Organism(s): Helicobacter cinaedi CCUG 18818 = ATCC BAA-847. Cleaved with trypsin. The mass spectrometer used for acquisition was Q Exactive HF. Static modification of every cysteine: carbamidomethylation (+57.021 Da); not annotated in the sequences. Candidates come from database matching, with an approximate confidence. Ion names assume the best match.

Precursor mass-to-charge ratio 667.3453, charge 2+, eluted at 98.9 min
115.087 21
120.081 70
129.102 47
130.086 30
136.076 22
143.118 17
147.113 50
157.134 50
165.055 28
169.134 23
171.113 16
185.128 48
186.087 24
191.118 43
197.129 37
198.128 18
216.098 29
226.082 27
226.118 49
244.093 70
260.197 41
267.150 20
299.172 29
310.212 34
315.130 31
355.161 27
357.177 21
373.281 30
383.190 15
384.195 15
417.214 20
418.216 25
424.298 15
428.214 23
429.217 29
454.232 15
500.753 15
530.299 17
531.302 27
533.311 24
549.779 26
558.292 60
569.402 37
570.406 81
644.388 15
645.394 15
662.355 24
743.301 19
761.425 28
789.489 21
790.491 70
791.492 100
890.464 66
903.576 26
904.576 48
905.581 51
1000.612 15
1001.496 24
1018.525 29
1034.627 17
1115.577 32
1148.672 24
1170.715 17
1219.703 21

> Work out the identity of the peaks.
147.11 y1; 260.20 y2; 373.28 y3; 533.31 y4; 662.36 y5; 761.43 y6; 890.46 y7; 1018.53 y8; 1115.58 y9; 558.29 y9^2+; 129.10 y1-H2O; 130.09 y1-NH3; 1001.50 y8-NH3; 549.78 y9-NH3^2+; 191.12 a2; 355.16 internal PQE; 357.18 internal QEV; 454.23 internal PQEV; 743.30 internal PQEVEC; 120.08 imm F

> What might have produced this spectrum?
1) AFPQEVECIIK	high, 99%

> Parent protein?
Invasion antigen B (ciaB, A0AAI8MMN6), residues 254 to 264.

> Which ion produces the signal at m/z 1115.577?
You are looking at y9 at m/z 1115.577, which corresponds to the last 9 residues (PQEVECIIK), charge 1+.

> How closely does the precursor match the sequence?
The error is +1.0 ppm relative to the theoretical m/z of 667.3447.